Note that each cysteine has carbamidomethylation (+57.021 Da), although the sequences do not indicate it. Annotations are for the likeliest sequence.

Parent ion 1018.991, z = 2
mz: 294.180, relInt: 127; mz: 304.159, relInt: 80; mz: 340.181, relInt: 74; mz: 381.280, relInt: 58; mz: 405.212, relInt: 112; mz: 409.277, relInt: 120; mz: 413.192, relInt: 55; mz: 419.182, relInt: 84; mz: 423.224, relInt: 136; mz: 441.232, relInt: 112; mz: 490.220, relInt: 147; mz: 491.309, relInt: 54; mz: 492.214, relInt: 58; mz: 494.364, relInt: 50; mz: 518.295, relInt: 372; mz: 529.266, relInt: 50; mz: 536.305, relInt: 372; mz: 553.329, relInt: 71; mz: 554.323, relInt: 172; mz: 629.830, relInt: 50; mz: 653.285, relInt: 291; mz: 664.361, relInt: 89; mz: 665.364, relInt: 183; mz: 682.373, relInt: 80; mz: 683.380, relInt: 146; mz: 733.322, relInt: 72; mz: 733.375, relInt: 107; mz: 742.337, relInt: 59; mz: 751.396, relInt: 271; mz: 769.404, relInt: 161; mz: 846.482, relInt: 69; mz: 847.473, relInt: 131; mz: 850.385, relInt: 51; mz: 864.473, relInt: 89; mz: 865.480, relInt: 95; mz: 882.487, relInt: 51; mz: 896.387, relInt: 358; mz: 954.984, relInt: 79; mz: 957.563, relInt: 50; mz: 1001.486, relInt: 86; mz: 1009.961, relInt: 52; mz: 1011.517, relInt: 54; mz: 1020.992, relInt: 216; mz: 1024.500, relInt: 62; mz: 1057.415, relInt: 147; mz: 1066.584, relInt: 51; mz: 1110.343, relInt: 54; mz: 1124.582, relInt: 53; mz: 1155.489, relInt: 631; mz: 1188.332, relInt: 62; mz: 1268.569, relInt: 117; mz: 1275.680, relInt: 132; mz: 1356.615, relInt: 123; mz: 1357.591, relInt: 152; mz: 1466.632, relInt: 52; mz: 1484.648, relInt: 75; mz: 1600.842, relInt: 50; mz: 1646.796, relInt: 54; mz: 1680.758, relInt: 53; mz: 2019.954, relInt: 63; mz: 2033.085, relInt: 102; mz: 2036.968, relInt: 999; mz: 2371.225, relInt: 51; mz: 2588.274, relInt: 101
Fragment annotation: 304.159 is y2 +ER | 419.182 is y3 +D | 490.220 is y4 +A | 653.285 is y5 +Y | 896.387 is y7 +GW | 1155.489 is y9 +VC | 1268.569 is y10 +I | 742.337 is y12^2+ +QS | 340.181 is b3 +EPL | 441.232 is b4 +T | 554.323 is b5 +L | 682.373 is b6 +Q | 769.404 is b7 +S | 882.487 is b8 +I | 1466.632 is y12-NH3 | 733.322 is y12-H2O^2+ | 1680.758 is y14-NH3 | 423.224 is b4-H2O | 536.305 is b5-H2O | 664.361 is b6-H2O | 751.396 is b7-H2O | 864.473 is b8-H2O | 1009.961 is p-H2O^2+ | 2036.968 is p | 553.329 is int PLTLQ | 865.480 is b8-H2O isotope
Rank 1: EPLTLQSIVCGWYADER
Certainty: 99%
PTMs: only the fixed ones
Elemental formula: C90H137N23O29S
Calculated monoisotopic mass: 2035.9673 Da
Intensity explained: 57%
Cleavages seen: 11 of 16
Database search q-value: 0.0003
Source protein: Uncharacterized protein (Ulbp3, Q3UW27)
Residues: 121-137
Precursor neutral mass: 2035.967 Da
Order not fixed by the main ion series: E1-L3, V9-C10, G11-W12, E16-R17

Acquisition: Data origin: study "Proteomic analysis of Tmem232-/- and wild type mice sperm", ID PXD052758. The sample was sourced from Mus musculus. Experimental condition: material: sperm from caudal epididymis; time: 8 weeks old; multiplexed genotypes: Tmem232 knockout and wild type. The protease here was trypsin. Instrument of acquisition: timsTOF Pro. Processing: isotope clusters collapsed and converted to charge 1; other peaks left as measured.